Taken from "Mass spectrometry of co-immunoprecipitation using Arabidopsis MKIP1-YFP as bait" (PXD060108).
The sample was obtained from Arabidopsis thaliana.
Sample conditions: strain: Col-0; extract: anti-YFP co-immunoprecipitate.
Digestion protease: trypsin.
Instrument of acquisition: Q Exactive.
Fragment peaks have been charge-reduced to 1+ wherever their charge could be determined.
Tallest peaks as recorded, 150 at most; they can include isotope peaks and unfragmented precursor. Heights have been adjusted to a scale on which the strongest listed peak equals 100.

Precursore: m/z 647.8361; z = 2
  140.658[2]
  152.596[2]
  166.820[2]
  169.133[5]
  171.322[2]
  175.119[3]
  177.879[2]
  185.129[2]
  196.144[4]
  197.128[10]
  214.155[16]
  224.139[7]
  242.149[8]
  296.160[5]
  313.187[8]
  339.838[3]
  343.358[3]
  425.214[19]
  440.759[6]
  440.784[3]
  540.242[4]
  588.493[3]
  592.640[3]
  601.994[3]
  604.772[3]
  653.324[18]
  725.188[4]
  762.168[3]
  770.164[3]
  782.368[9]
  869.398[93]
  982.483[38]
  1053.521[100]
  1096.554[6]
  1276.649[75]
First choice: QLALSEIDYSR
Match confidence: firm
Molecular formula: C56H91N15O20 | Calculated monoisotopic mass: 1293.6565 Da | Mass error: +0.9 ppm | Intensity explained: 69% | Protein match: Plastid division protein PDV2 (PDV2, Q9XII1) | Position in protein: 105-115 | Protein's organism: Arabidopsis thaliana | Precursor neutral mass: 1293.658 Da
Marked peaks:
y(1) 175.119
int. LA 185.129
a(2) 214.155
b(2)-H2O 224.139
b(2) 242.149
b(3)-NH3 296.160
b(3) 313.187
y(3) 425.214
y(4) 540.242
y(5) 653.324
y(6) 782.368
y(7) 869.398
y(8) 982.483
y(9) 1053.521